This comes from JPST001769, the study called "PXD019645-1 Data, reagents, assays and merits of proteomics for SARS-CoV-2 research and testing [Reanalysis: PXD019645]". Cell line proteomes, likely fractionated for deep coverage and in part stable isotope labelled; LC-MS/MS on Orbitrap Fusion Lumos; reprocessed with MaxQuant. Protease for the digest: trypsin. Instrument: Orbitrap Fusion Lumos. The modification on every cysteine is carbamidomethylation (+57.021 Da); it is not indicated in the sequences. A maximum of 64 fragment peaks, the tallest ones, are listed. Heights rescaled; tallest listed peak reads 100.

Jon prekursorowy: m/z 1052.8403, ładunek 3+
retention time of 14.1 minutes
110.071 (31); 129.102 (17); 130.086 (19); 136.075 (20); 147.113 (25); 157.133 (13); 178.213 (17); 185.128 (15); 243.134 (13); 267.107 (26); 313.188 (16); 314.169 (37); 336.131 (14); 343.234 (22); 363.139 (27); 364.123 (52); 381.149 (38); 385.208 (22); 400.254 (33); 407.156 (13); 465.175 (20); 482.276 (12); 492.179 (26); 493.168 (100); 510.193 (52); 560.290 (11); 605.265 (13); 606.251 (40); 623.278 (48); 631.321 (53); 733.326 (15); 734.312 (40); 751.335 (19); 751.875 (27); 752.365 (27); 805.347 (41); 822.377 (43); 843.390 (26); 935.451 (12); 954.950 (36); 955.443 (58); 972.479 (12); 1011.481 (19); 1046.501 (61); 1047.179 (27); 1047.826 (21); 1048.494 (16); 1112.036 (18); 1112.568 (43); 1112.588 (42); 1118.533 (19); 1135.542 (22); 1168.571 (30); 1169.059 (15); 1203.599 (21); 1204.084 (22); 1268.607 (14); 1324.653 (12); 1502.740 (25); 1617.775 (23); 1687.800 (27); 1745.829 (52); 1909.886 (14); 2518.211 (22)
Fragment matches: y1 at 147.113, y3 at 343.234, y4 at 400.254, y5 at 560.290, y6 at 631.321, y8 at 843.390, y10 at 1112.588, y13 at 1502.740, y13 2+ at 751.875, y14 at 1617.775, y16 at 1745.829, y17 2+ at 954.950, y18 2+ at 1011.481, y22 2+ at 1203.599, b3 at 381.149, b4 at 510.193, b5 at 623.278, b6 at 751.335, b7 at 822.377, b8 at 935.451, b10 at 1135.542, y1-H2O at 129.102, y1-NH3 at 130.086, b3-H2O at 363.139, b3-NH3 at 364.123, b4-H2O at 492.179, b4-NH3 at 493.168, b5-H2O at 605.265, b5-NH3 at 606.251, b6-H2O at 733.326, b6-NH3 at 734.312, b7-NH3 at 805.347, b9-H2O at 1046.501, parent-NH3 3+ at 1047.179, internal AL-CO at 157.133, internal AL at 185.128, internal EL at 243.134, internal HE at 267.107, internal LQA at 313.188, internal ALE at 314.169, internal ALEA at 385.208, internal YGAD at 407.156, imm H at 110.071, imm Y at 136.075
Rank 1: QDHELQALEAIYGADFQDLRPDACGPVK
Assignment confidence: confident, 99%
Theoretical neutral mass: 3155.4982 Da
Mass error: +0.3 ppm
Backbone bonds with an ion: 18 of 27
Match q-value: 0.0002
Precursor neutral mass: 3155.499 Da